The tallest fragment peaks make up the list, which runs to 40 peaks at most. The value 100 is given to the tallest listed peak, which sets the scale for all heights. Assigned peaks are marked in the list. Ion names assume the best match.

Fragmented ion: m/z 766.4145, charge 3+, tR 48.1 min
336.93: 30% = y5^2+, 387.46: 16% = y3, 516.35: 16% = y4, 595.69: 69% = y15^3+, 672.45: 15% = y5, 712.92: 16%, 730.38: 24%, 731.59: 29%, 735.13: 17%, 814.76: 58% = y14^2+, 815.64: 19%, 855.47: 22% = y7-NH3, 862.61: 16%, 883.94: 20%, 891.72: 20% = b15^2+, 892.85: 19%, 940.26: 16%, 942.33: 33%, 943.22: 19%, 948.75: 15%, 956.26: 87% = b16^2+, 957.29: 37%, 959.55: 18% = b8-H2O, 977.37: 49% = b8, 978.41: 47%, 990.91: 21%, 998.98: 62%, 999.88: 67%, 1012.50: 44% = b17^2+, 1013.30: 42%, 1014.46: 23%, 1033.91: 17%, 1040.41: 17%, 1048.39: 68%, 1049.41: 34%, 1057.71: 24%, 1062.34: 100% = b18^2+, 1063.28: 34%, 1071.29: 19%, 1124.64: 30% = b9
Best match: [Carbamidomethyl]-ILTERGYSFVTTAEREIVR, probability 65%
Neutral mass: 2296.222 Da

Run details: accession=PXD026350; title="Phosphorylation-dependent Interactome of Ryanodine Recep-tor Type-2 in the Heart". Species: Mus musculus. Sample conditions: material: heart ventricle lysate; treatment: no antibody (beads only). Digestion was done with trypsin. How were the spectra acquired? On LTQ Orbitrap Discovery, using CID. Expect fragment mass errors of up to 0.5 m/z.